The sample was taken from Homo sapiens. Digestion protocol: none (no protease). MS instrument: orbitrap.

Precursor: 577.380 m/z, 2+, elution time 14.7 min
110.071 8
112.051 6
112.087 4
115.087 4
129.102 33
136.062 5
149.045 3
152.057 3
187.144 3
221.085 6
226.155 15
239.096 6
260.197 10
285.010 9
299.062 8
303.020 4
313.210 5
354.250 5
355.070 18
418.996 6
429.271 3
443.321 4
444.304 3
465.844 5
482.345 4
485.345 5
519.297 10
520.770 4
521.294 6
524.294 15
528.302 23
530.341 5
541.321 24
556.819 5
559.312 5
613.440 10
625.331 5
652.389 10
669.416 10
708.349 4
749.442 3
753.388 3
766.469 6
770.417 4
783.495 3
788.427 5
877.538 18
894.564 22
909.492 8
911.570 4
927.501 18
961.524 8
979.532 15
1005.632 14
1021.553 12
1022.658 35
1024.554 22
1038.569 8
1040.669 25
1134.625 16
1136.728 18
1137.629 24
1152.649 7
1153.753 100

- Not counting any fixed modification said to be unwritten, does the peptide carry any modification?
  None.

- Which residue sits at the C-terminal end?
  That is leucine or isoleucine (L/I).

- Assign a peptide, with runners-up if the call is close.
  RRLDKPKKL
Assignment confidence: high

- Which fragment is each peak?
  1153.753 (parent), 1022.658 (b8), 541.321 (b4), 894.564 (b7), 877.538 (b7-NH3), 524.294 (b4-NH3), 1005.632 (b8-NH3), 652.389 (b5-NH3), 669.416 (b5), 613.440 (y5), 260.197 (y2), 766.469 (b6), 485.345 (y4), 354.250 (int(KPK)), 313.210 (b2), 482.345 (int(KPKK)), 112.087 (imm R-NH3), 749.442 (b6-NH3)

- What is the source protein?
  Insulin-degrading enzyme (IDE, P14735), residues 892 to 900.

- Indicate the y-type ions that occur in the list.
  y2, y4 and y5.

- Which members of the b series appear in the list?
  b2, b4, b5, b6, b7 and b8.

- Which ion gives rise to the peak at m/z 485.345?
  That's y4 at m/z 485.345, in other words the last 4 residues (PKKL), charge 1+.